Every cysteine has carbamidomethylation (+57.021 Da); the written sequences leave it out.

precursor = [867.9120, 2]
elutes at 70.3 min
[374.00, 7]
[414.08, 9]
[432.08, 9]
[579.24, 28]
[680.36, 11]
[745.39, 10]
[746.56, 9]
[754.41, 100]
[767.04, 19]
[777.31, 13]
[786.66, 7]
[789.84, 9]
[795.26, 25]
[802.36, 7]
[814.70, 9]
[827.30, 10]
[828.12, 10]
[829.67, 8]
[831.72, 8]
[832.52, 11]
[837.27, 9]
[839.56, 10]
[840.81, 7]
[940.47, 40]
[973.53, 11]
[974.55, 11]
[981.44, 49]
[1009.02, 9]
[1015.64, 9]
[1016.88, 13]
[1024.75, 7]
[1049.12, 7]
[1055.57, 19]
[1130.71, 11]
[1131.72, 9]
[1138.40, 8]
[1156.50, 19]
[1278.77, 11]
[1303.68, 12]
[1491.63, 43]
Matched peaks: y7 754.41, y8 +W 940.47, y9 +D 1055.57, y10 +T 1156.50, y11 +F 1303.68, y13(2+) +FQ 789.84, b3 +(+27.99)-QFQ 432.08, b4 +F 579.24, b5 +T 680.36, b6 +D 795.26, b7 +W 981.44, b12 1491.63, y10-H2O 1138.40, b3-H2O 414.08, b6-H2O 777.31
Proposed sequence: (+27.99)-QFQFTDWPEQGVPK [0.90]
Mods: formylation on the N-terminus
Chemical formula: C81H111N19O24
Calculated monoisotopic mass: 1733.8049 Da
Precursor mass error: +2.6 ppm
Matched intensity: 62%

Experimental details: Organisms in this study: Mus musculus and Rattus norvegicus. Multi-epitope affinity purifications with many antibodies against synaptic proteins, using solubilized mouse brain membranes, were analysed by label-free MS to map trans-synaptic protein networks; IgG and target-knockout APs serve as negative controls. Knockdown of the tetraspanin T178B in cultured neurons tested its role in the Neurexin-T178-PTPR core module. The sample: material: brain membrane fraction; treatment: affinity purification with anti-NRX1-3; method: Orbitrap Elite, CID top10. Proteolysis was carried out with trypsin. Ion dissociation was performed by CID. MS2 resolution: low (0.5 m/z tolerance).